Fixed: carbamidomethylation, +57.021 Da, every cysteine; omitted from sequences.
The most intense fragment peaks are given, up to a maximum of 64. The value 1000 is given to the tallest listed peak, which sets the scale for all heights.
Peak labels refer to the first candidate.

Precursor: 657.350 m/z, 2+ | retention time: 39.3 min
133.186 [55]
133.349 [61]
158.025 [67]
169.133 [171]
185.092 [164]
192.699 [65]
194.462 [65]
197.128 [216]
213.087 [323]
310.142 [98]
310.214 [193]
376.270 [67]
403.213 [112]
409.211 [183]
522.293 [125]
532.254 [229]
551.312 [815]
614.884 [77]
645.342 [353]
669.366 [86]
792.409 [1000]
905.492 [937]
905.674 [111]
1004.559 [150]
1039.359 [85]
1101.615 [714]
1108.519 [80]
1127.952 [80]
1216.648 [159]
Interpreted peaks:
m/z 403.21: y3 +PMR
m/z 532.25: y4 +E
m/z 645.34: y5 +L
m/z 792.41: y6 +F
m/z 905.49: y7 +L
m/z 1004.56: y8 +V
m/z 1101.62: y9 +P
m/z 551.31: y9²⁺
m/z 1216.65: y10 +D
m/z 213.09: b2 +PD
m/z 310.14: b3 +P
m/z 409.21: b4 +V
m/z 522.29: b5 +L
m/z 669.37: b6 +F
m/z 185.09: a2
m/z 169.13: PV-CO internal
m/z 197.13: PV internal
m/z 310.21: PVL internal
Candidates, best first:
- PDPVLFLEPMR: 0.99
Calculated mass: 1312.6849 Da; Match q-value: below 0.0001; Precursor neutral mass: 1312.685 Da

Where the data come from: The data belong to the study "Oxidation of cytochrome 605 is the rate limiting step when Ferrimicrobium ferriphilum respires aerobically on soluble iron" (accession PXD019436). The biological source of the sample is Ferrimicrobium acidiphilum DSM 19497. Sample conditions: strain: DSM 19497; material: cells. Digestion was done with trypsin. Fragmentation was carried out by HCD, with Orbitrap Fusion as the instrument.